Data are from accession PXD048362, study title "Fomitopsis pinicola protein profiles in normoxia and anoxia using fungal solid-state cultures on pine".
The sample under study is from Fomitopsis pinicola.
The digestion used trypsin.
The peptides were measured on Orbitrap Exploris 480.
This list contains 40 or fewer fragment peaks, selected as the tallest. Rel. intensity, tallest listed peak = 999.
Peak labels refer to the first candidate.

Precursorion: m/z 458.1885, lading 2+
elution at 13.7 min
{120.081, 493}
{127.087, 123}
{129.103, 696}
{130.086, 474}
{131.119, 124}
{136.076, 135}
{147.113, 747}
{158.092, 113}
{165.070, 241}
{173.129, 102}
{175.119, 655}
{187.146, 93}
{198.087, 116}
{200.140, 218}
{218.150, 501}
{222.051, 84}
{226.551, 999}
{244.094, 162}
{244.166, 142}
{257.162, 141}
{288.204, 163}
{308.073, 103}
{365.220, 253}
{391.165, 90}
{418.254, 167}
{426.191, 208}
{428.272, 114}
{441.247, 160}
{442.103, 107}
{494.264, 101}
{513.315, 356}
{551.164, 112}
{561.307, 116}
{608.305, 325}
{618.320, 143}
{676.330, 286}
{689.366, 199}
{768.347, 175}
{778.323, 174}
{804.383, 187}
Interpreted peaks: y1+ 147.11; y2+ 218.15; y3+ 365.22; y4+ 494.26; y5+ 608.31; y6+ 768.35; b2+ 308.07; b4+ 551.16; y1-H2O+ 129.10; y1-NH3+ 130.09; y2-H2O+ 200.14; p-CH4SO++ 426.19; NEF internal 391.17; immonium F 120.08
Top hit: M(ox)C(cam)NEFAK
Match confidence: secure, 99%
Competing matches: none
Modifications: oxidation on M1 and carbamidomethylation on C2 | Theoretical neutral mass: 914.3626 Da | Precursor mass error: -0.2 ppm | Matched intensity: 45%